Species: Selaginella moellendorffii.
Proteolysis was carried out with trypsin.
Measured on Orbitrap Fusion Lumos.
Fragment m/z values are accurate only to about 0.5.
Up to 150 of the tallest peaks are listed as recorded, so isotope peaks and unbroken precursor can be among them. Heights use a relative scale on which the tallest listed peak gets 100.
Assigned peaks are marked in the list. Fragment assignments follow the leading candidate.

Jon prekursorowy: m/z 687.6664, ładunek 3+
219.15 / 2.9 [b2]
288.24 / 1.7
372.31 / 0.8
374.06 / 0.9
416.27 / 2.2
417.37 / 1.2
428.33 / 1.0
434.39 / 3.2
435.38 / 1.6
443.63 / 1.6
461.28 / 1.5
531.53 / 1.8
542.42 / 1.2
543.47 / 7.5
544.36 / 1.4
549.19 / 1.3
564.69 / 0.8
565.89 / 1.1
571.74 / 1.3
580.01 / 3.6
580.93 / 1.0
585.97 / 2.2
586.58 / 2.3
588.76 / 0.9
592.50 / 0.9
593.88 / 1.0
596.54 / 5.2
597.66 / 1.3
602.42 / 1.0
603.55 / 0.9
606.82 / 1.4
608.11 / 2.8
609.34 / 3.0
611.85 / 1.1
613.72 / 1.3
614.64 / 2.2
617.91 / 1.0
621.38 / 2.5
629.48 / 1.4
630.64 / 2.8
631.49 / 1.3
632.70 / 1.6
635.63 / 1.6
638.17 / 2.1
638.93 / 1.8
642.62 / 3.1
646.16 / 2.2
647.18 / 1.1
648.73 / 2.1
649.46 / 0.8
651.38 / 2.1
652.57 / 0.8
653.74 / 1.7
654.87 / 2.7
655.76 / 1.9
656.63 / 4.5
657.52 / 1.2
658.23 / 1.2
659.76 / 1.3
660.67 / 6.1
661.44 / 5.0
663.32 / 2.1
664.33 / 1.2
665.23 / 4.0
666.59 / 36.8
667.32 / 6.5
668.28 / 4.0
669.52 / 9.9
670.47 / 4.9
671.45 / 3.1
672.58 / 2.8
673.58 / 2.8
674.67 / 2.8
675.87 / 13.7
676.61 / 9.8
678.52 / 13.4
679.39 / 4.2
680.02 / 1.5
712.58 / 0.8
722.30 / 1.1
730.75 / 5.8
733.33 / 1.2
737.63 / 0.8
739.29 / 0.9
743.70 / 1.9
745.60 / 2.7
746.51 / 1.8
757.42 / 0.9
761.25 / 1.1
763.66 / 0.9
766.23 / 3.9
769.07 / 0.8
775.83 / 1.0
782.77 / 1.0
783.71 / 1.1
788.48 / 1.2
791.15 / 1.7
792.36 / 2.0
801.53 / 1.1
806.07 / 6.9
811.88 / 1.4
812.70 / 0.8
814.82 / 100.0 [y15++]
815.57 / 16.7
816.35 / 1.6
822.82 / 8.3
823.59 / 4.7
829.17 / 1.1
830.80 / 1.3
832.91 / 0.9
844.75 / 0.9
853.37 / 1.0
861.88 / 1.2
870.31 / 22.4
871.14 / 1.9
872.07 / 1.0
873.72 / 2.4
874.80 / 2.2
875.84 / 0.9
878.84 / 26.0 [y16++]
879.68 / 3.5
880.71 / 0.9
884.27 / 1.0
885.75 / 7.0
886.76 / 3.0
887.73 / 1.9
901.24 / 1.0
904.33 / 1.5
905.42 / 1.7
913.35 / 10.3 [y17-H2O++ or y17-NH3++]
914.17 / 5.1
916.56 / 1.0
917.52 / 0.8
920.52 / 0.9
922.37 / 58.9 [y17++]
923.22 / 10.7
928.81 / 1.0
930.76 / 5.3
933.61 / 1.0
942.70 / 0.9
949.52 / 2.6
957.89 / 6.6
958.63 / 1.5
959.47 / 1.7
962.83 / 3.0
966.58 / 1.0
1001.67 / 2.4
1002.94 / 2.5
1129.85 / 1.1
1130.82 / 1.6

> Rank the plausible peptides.
M(ox)ASQPAMNSNKPNNVSLNK
Probability correct: 99%